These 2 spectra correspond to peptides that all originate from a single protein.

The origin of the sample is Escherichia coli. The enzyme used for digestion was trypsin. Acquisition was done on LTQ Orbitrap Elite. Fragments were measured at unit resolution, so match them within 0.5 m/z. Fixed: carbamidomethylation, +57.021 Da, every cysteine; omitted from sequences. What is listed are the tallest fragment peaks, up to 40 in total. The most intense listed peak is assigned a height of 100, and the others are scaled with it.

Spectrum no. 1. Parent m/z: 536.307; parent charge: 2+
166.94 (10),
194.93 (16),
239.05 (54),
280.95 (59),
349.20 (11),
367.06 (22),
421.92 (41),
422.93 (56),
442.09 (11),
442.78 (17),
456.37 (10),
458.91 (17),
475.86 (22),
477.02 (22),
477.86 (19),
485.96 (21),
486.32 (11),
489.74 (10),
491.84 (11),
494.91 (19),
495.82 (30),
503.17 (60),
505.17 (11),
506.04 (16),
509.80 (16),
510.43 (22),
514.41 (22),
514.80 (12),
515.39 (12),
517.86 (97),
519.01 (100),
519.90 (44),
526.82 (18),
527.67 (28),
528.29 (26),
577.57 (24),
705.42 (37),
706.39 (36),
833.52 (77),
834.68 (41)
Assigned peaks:
b2	239.05
b3-H2O	349.20
b3	367.06
y8^2	485.96
y4	506.04
y6	705.42
y7	833.52
y7 13C	834.68
Candidates:
1) THQKAFIAR 99%

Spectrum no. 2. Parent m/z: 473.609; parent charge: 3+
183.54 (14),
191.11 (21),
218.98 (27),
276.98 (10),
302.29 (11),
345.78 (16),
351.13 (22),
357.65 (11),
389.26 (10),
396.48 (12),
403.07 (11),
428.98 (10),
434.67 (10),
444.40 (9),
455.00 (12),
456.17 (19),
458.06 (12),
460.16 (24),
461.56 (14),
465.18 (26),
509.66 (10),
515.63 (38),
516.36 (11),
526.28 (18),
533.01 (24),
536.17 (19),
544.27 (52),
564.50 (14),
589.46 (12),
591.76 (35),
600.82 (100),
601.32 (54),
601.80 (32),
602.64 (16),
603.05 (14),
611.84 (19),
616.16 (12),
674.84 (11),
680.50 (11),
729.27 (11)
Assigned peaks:
a2	191.11
b2	218.98
y6^2	345.78
y3	389.26
b4	403.07
y4	460.16
b10^2	515.63
y10^2	544.27
y5	589.46
y11^2	600.82
b6	616.16
b7	729.27
Candidates:
1) AFIARGLTEALTR 99%

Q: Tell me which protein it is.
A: D-tagatose-1,6-bisphosphate aldolase subunit GatZ (gatZ, Q8X7H4).

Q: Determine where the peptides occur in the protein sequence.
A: THQKAFIAR (199-207), AFIARGLTEALTR (203-215).

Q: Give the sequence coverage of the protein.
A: The coverage comes to 17 of 420 residues, or 4%.